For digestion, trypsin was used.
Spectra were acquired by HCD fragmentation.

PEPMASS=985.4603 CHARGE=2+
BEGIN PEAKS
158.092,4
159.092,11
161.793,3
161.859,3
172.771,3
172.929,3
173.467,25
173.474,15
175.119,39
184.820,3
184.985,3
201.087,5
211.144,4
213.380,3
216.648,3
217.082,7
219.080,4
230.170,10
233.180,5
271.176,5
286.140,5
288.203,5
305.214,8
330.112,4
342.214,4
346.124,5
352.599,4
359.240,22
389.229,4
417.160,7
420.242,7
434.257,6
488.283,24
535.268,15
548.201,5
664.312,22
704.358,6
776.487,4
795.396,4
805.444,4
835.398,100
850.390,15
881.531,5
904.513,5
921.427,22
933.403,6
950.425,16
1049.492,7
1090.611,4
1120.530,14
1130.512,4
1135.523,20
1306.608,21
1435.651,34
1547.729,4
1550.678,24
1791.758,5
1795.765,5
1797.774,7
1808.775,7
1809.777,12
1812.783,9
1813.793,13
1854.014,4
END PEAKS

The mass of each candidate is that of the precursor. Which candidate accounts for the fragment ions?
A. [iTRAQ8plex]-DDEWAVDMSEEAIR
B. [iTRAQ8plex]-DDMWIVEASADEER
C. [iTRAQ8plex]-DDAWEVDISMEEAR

Option A. Series b and y, matched ions: 18 for A, 6 for B and 11 for C.

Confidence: high
Peak assignments:
158.092  y1-17
159.092  Imm-W
175.119  y1
201.087  int. EA
217.082  int. SE
219.080  int. MS
271.176  y2-17
286.140  int. AVD
288.203  y2
305.214  tag ion
342.214  y3-17
346.124  int. SEE
359.240  y3
417.160  int. SEEA
420.242  b1
488.283  y4
535.268  b2
664.312  b3
704.358  y6
835.398  y7
850.390  b4
921.427  b5
933.403  y8-17
950.425  y8
1049.492  y9
1120.530  y10
1135.523  b7
1306.608  y11
1435.651  y12
1550.678  y13